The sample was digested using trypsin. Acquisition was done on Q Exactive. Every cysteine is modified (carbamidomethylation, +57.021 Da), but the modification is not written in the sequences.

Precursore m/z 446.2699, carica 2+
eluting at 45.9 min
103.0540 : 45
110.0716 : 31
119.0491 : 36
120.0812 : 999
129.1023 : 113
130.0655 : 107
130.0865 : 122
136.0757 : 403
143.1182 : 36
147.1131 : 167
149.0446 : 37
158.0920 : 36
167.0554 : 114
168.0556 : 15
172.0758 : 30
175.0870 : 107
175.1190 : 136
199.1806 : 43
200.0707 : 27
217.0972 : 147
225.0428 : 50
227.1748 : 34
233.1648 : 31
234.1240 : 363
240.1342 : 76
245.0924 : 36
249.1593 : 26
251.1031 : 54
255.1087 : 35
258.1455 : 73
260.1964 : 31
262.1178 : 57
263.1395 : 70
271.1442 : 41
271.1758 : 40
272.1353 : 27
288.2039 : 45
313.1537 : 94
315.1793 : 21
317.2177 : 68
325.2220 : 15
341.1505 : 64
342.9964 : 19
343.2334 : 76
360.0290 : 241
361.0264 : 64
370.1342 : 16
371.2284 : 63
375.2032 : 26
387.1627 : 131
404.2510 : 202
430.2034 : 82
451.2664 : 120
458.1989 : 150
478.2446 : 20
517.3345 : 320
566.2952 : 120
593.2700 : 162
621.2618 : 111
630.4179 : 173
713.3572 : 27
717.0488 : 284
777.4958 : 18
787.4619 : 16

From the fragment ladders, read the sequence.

A neutral mass of 890.525 Da follows from the precursor at m/z 446.2699 with charge 2+.

y series, C-terminal end first, starting from the mass of water plus a proton (19.018):
y1 147.1131: +128.0953 = K
y2 260.1964: +113.0833 = L/I
y3 317.2177: +57.0213 = G
y4 404.2510: +87.0333 = S
y5 517.3345: +113.0835 = L/I
y6 630.4179: +113.0834 = L/I
y7 777.4958: +147.0779 = F
How far from the last y ion to MH+? 114.04 = N

We read the b series from the N-terminus, starting from a proton (1.007):
b2 262.1178: +261.1105 = possibly F + N
b3 375.2032: +113.0854 = L/I

The peptide comes out as NFILSGIK, calculated mass 890.523 Da. Caveat: nothing in these steps tells L from I.

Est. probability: 0.99
Interpreted peaks: 120.0812 -> immonium F | 129.1023 -> y1-H2O | 130.0865 -> y1-NH3 | 147.1131 -> y1 | 234.1240 -> a2 | 240.1342 -> internal LSG-H2O | 245.0924 -> b2-NH3 | 258.1455 -> internal LSG | 260.1964 -> y2 | 262.1178 -> b2 | 317.2177 -> y3 | 371.2284 -> internal ILSG | 375.2032 -> b3 | 404.2510 -> y4 | 517.3345 -> y5 | 630.4179 -> y6 | 777.4958 -> y7
Looks chimeric with: DRDAYFDYLR/3 at m/z 445.21, with 175.1190 -> y1 | 272.1353 -> b2 | 288.2039 -> y2 | 387.1627 -> b3 | 451.2664 -> y3 | 458.1989 -> b4 | 566.2952 -> y4 | 621.2618 -> b5 | 713.3572 -> y5